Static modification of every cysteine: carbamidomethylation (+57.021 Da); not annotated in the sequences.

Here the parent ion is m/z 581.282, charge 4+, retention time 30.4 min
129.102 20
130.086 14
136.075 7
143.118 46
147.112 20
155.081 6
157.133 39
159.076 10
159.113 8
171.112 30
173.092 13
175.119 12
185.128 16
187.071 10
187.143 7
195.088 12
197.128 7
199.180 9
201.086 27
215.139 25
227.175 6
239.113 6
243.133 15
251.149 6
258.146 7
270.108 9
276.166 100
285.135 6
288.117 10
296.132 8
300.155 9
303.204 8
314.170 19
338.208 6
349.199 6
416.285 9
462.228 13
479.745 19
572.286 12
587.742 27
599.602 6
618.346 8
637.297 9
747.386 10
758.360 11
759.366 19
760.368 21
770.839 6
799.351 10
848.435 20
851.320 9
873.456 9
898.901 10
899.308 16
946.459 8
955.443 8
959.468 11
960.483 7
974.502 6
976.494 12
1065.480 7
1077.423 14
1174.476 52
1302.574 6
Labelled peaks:
- a2, 143.118
- internal LA-CO, 157.133
- internal DA-CO, 159.076
- b2, 171.112
- internal AE-CO, 173.092
- y1, 175.119
- internal LA, 185.128
- internal DA, 187.071
- internal GH, 195.088
- internal LL-CO, 199.180
- internal AE, 201.086
- internal EL-CO, 215.139
- internal LL, 227.175
- internal HT, 239.113
- internal EL, 243.133
- internal ADT-H2O, 270.108
- y2, 276.166
- internal ADT, 288.117
- b3, 300.155
- internal AEL, 314.170
- y4, 462.228
- y10²⁺, 587.742
- y16³⁺, 599.602
- y17³⁺, 637.297
- y13²⁺, 770.839
- y14²⁺, 799.351
- y16²⁺, 898.901
- y17²⁺, 955.443
- y9, 1077.423
- y10, 1174.476
- y11, 1302.574
Candidate: VAELLAQGHTKPPECNDADTR
Estimated probability: 99%
Alternatives: none
Modified residues: only the fixed ones; Calculated monoisotopic mass: 2321.1070 Da; Backbone bonds with an ion: 12 of 20; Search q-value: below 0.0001; Protein's organism: Mus musculus; Precursor neutral mass: 2321.099 Da

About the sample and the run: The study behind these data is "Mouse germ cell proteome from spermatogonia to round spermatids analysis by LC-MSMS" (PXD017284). The sample was prepared from Mus musculus. Recorded for this sample: material: male germ cells; time: round spermatids; fraction: fraction 1. The protease here was trypsin. The measurements used Q Exactive HF as the mass spectrometer and HCD for fragmentation.